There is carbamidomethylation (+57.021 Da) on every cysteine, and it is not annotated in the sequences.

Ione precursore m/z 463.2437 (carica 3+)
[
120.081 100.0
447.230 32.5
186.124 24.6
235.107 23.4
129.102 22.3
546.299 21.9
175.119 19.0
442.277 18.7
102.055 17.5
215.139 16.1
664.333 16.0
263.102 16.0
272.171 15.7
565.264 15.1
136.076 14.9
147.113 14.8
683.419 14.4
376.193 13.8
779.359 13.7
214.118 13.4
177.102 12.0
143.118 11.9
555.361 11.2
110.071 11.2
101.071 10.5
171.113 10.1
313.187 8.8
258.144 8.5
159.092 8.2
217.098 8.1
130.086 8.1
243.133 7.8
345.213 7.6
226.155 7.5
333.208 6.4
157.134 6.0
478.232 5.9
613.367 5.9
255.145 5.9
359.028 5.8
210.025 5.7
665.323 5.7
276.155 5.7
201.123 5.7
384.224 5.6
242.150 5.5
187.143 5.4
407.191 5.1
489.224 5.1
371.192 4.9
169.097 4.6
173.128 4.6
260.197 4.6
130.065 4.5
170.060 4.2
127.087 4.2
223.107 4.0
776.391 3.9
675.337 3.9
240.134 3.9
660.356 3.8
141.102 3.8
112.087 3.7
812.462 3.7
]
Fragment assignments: 175.119 = y1, 376.193 = y3, 447.230 = y4, 546.299 = y5, 675.337 = y6, 776.391 = y7, 214.118 = b2, 313.187 = b3, 384.224 = b4, 186.124 = a2, 240.134 = internal-VAS-H2O, 258.144 = internal-VAS, 102.055 = imm E, 112.087 = imm R-NH3
Suggested sequence: NVVALDTEVASNR - near certain, 99%
Modified residues: none; Chemical formula: C57H98N18O22; Precursor mass error: -0.7 ppm; Cleavages seen: 9 of 12; Protein: Low-density lipoprotein receptor (LDLR, P01130); Protein positions: 428-440; Stretches of unproven order: N1-V2, L5-D6, S11-N12

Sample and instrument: The biological source of the sample is Homo sapiens. Digestion was done with trypsin. Peptide fragmentation: HCD.